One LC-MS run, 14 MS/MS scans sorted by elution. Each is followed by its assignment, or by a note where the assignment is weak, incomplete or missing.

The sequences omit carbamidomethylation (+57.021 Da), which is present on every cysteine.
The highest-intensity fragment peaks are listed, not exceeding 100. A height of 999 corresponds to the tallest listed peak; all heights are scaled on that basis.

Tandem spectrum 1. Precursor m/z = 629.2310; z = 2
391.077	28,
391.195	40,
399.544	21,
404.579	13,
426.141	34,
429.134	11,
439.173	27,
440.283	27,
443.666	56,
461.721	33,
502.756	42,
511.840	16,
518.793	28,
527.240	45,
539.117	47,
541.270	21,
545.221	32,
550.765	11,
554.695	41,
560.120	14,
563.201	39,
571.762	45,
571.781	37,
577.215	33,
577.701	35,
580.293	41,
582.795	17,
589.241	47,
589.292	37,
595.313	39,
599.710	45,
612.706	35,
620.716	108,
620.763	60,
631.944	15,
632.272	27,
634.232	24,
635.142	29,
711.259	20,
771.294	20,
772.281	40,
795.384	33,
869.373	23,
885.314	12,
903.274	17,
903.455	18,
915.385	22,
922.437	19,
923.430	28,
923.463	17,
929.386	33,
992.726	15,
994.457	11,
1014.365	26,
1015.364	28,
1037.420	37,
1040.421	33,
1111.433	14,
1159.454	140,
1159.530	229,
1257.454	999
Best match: DQENHY(+79.97)TDR - probable, 85%
Explained peaks: 391.20 (y3), 634.23 (y4), 771.29 (y5), 885.31 (y6), 1014.37 (y7), 563.20 (y8-NH3^2+), 620.72 (p-NH3^2+), 1257.45 (p), 1015.36 (y7 13C)

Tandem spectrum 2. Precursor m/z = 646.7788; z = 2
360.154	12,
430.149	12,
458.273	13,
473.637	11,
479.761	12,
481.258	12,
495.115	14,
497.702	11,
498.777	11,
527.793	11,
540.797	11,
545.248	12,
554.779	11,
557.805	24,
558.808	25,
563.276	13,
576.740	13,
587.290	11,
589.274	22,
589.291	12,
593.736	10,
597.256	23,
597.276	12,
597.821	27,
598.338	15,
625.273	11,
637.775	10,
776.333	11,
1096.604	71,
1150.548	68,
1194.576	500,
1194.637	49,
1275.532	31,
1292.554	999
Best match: S(+79.97)RSRTS(+79.97)PVSR - favoured, 65%; alternatively SRS(+79.97)RTS(+79.97)PVSR - outside chance, 10%; alternatively SRSRT(+79.97)S(+79.97)PVSR - outside chance, 5%
Too few site-determining ions to place the modification firmly.
Explained peaks under the best match: 458.27 (y4), 625.27 (y5), 563.28 (y9^2+), 637.78 (p-H2O^2+), 1292.55 (p)

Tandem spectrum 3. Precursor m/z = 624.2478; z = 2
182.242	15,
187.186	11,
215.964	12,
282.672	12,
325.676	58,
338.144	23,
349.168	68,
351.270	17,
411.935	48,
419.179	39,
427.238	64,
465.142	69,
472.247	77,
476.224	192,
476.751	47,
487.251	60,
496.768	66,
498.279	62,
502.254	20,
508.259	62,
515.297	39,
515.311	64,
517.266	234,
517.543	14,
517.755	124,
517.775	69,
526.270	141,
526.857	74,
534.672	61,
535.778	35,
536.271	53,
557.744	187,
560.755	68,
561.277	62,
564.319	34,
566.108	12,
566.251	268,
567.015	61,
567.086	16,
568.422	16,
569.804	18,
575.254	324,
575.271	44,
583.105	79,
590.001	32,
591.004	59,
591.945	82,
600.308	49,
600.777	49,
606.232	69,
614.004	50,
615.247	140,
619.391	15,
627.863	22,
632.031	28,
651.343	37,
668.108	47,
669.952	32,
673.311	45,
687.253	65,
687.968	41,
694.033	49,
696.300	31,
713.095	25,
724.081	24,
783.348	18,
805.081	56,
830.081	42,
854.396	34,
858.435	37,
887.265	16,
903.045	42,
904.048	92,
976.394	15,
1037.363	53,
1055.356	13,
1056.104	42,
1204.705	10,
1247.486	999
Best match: (+42.01)-SS(+79.97)PAST(+79.97)PSRR - uncertain, 60%; alternatively (+42.01)-SS(+79.97)PAS(+79.97)TPSRR - outside chance, 20%; alternatively (+42.01)-S(+79.97)SPAST(+79.97)PSRR - outside chance, 5%
Too few site-determining ions to place the modification firmly.
Explained peaks under the best match: 515.31 (y4), 783.35 (y6), 854.40 (y7), 476.22 (y8^2+), 465.14 (b4), 498.28 (y4-NH3), 427.24 (y8-H3PO4^2+), 1055.36 (b9-H2O), 575.25 (p-H3PO4^2+), 615.25 (p-H2O^2+), 1247.49 (p)

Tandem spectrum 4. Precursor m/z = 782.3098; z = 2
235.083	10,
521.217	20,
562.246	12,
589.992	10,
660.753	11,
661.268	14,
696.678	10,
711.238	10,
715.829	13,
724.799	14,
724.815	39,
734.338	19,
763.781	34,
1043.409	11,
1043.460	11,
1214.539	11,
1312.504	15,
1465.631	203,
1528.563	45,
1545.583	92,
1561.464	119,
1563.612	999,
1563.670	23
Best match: NHGPDSGIGS(+79.97)DNGEK - outside chance, 35%; alternatively NHGPDS(+79.97)GIGSDNGEK - outside chance, 25%
Too few site-determining ions to place the modification firmly.
Explained peaks under the best match: 562.25 (y5), 1043.41 (y10), 1312.50 (y13), 521.22 (b5), 711.24 (y6-H2O), 1214.54 (y13-H3PO4), 235.08 (b2-NH3), 1563.61 (p)

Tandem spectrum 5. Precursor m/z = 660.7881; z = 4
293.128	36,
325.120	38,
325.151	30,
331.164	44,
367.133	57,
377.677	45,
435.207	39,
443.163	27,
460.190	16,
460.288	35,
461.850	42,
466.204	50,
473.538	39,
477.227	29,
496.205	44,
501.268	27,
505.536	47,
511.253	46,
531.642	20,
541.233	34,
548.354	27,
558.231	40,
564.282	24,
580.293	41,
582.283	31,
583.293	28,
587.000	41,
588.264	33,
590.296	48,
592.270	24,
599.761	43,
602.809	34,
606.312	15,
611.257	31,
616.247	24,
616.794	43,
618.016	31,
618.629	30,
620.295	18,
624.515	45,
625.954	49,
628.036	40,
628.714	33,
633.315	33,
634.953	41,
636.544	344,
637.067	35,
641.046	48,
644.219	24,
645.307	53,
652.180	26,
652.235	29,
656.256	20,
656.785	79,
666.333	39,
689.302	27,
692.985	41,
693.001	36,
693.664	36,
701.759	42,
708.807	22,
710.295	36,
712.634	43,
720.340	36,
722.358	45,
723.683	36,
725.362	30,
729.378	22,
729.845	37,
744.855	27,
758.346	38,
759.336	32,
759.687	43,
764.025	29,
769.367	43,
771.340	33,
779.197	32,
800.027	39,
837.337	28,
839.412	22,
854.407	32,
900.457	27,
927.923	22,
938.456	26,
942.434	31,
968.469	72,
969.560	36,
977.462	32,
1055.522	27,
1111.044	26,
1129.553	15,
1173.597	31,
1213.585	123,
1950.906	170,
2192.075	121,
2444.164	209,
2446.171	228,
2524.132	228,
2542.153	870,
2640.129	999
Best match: DHNVGS(+79.97)PPKSPT(+79.97)HASPQHTQTEK - uncertain, 40%; alternatively DHNVGS(+79.97)PPKS(+79.97)PTHASPQHTQTEK - outside chance, 20%; alternatively DHNVGSPPKS(+79.97)PT(+79.97)HASPQHTQTEK - outside chance, 15%; alternatively DHNVGS(+79.97)PPKSPTHAS(+79.97)PQHTQTEK - outside chance, 15%
Too few site-determining ions to place the modification firmly.
Explained peaks under the best match: 606.31 (y5), 968.47 (y8), 1055.52 (y9), 771.34 (y13^2+), 618.63 (y16^3+), 1950.91 (y17), 367.13 (b3), 466.20 (b4), 505.54 (b13^3+), 558.23 (b15^3+), 712.63 (b19^3+), 725.36 (y6-H2O), 854.41 (y7-NH3), 722.36 (y13-H3PO4^2+), 689.30 (b7-H3PO4), 541.23 (b10-H2O^2+), 708.81 (b13-H3PO4^2+), 2640.13 (p)

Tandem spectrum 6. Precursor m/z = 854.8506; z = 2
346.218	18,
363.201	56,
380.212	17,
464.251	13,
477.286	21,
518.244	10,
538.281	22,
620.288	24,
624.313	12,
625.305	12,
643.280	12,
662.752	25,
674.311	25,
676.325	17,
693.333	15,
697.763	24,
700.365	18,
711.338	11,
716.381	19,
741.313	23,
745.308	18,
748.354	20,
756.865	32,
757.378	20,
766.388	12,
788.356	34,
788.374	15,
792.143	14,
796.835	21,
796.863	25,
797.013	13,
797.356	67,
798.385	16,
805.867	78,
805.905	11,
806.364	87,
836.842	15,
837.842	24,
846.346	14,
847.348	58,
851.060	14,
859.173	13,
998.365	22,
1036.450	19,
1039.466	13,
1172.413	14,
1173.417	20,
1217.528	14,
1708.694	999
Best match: LHQSASSSTS(+79.97)S(+79.97)LSTR - outside chance, 30%; alternatively LHQSASSST(+79.97)SS(+79.97)LSTR - outside chance, 25%; alternatively LHQSASSS(+79.97)TSS(+79.97)LSTR - outside chance, 10%; alternatively LHQSASSST(+79.97)S(+79.97)SLSTR - outside chance, 5%
Too few site-determining ions to place the modification firmly.
Explained peaks under the best match: 363.20 (y3), 643.28 (y5), 998.37 (y8), 1172.41 (y10), 624.31 (b6), 711.34 (b7), 798.39 (b8), 693.33 (b7-H2O), 805.87 (p-H3PO4^2+), 846.35 (p-NH3^2+), 1708.69 (p), 806.36 (p-H3PO4^2+ 13C), 1173.42 (y10 13C)

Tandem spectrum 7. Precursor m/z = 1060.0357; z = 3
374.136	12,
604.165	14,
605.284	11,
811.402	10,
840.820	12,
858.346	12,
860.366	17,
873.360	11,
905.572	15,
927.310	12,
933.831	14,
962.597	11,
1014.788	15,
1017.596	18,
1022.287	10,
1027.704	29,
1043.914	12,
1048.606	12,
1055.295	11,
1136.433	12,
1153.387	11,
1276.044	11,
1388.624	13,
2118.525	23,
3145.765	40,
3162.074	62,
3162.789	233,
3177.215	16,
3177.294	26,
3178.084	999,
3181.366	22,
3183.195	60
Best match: not identified

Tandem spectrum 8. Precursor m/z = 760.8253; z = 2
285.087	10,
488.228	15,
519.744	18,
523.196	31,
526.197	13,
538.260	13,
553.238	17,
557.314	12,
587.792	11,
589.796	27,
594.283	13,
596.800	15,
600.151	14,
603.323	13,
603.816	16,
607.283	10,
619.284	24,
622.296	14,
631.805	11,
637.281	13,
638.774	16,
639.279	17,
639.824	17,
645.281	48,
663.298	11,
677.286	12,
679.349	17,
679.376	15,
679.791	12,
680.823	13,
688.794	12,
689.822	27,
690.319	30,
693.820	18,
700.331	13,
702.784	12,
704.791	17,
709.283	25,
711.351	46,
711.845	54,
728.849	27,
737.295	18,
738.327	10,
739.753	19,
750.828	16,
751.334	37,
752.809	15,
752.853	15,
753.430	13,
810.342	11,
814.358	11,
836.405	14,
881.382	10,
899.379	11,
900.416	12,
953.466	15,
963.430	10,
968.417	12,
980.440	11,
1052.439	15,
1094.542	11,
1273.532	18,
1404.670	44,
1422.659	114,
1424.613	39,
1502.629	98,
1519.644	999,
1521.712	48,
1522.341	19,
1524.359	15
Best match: GSSPSHSATSVHTS(+79.97)V - favoured, 70%; alternatively GSSPSHSATSVHT(+79.97)SV - outside chance, 20%
Too few site-determining ions to place the modification firmly.
Explained peaks under the best match: 285.09 (y2), 523.20 (y4), 709.28 (y6), 810.34 (y7), 881.38 (y8), 968.42 (y9), 645.28 (y12^2+), 688.79 (y13^2+), 553.24 (b6), 899.38 (b10), 1094.54 (y11-H3PO4), 679.79 (y13-H2O^2+), 980.44 (b11-H2O), 711.85 (p-H3PO4^2+)

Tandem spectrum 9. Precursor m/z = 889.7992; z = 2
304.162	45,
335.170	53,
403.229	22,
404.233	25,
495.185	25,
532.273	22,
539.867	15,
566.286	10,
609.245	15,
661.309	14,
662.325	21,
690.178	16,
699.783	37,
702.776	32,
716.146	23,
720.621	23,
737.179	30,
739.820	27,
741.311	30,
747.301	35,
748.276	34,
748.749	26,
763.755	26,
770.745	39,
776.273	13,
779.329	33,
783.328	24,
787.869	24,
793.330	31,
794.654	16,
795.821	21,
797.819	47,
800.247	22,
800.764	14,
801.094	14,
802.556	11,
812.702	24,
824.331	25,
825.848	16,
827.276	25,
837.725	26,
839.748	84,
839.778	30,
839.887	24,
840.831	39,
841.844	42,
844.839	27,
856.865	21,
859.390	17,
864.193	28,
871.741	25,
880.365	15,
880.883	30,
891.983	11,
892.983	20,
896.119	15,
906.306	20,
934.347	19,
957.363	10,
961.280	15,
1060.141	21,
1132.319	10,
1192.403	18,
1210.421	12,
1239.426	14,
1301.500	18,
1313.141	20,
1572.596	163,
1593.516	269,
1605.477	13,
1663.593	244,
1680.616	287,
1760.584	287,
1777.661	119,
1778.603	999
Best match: QGPPCS(+79.97)DS(+79.97)EEEVER - probable, 90%
Explained peaks: 304.16 (y2), 403.23 (y3), 532.27 (y4), 661.31 (y5), 957.36 (y7), 748.75 (y11^2+), 1593.52 (y12), 859.39 (y7-H3PO4), 748.28 (y12-H3PO4^2+), 609.25 (b6-H3PO4), 1778.60 (p)

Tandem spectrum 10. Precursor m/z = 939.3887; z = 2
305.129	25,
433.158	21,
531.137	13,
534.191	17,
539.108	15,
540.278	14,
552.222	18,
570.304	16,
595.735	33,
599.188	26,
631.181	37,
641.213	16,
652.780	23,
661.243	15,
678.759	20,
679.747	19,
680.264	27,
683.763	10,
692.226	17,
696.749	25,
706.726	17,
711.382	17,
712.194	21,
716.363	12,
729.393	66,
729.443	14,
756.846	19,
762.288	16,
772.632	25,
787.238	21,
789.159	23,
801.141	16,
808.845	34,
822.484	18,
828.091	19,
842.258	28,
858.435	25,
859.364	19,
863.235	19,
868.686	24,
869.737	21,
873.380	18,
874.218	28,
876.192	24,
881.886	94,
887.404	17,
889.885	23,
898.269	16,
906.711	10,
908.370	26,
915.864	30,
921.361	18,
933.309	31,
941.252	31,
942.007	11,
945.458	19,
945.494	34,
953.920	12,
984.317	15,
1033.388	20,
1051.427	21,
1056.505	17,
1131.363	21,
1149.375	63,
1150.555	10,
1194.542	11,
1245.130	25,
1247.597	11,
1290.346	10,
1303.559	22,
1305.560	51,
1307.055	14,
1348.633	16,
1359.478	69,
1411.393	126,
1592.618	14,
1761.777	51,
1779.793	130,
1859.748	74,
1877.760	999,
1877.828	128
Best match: CTS(+79.97)TTSSQSEPSEQLR - uncertain, 40%; alternatively CTST(+79.97)TSSQSEPSEQLR - outside chance, 35%; alternatively CT(+79.97)STTSSQSEPSEQLR - outside chance, 5%; alternatively CTSTT(+79.97)SSQSEPSEQLR - outside chance, 5%
Too few site-determining ions to place the modification firmly.
Explained peaks under the best match: 729.39 (y6), 858.44 (y7), 945.46 (y8), 1247.60 (y11), 1348.63 (y12), 808.85 (y14^2+), 859.36 (y15^2+), 631.18 (b5), 933.31 (b8), 1149.38 (b10), 711.38 (y6-H2O), 1056.51 (y9-NH3), 787.24 (b7-H2O), 1131.36 (b10-H2O), 1877.76 (p)

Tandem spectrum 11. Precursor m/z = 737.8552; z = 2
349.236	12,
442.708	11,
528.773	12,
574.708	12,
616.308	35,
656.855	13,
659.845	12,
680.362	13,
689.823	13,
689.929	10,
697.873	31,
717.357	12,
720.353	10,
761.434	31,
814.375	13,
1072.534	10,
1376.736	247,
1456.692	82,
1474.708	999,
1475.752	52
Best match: RPLPVES(+79.97)PDTQR - uncertain, 60%
Explained peaks: 616.31 (y5), 814.38 (y7-H3PO4), 349.24 (b3-H2O), 761.43 (b7-H3PO4), 1474.71 (p)

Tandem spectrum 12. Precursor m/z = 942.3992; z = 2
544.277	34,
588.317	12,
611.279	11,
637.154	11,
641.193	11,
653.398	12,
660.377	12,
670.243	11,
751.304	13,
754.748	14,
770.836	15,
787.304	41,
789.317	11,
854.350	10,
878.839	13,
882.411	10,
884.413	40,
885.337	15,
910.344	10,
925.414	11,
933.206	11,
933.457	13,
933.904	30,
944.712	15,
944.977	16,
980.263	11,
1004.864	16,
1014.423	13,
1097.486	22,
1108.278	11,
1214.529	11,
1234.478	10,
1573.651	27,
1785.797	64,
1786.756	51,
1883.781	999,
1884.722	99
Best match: KTS(+79.97)ASDVTNIY(+79.97)PGDAGK - outside chance, 35%; alternatively KTSAS(+79.97)DVTNIY(+79.97)PGDAGK - outside chance, 30%; alternatively KT(+79.97)SASDVTNIY(+79.97)PGDAGK - outside chance, 20%
Too few site-determining ions to place the modification firmly.
Explained peaks under the best match: 544.28 (y6), 787.30 (y7), 1014.42 (y9), 1214.53 (y11), 670.24 (b6), 1097.49 (b10), 751.30 (b7-H2O), 1883.78 (p)

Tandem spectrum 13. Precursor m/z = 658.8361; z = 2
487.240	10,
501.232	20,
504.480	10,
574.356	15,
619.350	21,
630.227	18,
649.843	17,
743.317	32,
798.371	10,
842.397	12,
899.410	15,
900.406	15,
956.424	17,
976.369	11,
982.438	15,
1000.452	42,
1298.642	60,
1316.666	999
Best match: RY(+79.97)ETLVGTIGK - probable, 90%
Explained peaks: 574.36 (y6), 630.23 (b4), 743.32 (b5), 842.40 (b6), 899.41 (b7), 1000.45 (b8), 982.44 (b8-H2O), 1316.67 (p), 900.41 (b7 13C)

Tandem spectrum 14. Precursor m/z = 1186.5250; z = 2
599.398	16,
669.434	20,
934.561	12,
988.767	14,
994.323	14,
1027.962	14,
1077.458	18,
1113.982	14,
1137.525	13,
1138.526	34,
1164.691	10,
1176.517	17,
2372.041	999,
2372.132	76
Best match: KRES(+79.97)ESESDET(+79.97)PPAAPQLIK - outside chance, 15%; alternatively KRESES(+79.97)ESDET(+79.97)PPAAPQLIK - outside chance, 15%; alternatively KRESESES(+79.97)DET(+79.97)PPAAPQLIK - outside chance, 15%; alternatively KRES(+79.97)ESES(+79.97)DETPPAAPQLIK - outside chance, 5%
Too few site-determining ions to place the modification firmly.
Explained peaks under the best match: 669.43 (y6), 934.56 (y9), 1113.98 (y19-NH3^2+), 1137.53 (p-H3PO4^2+), 2372.04 (p)

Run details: The sample under study is from Homo sapiens. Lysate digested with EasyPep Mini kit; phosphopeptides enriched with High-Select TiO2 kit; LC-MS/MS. Conditions of this sample: strain: HEK293T; material: cell lysate; extract: TiO2 phosphopeptide enrichment. Proteolytic enzyme: trypsin.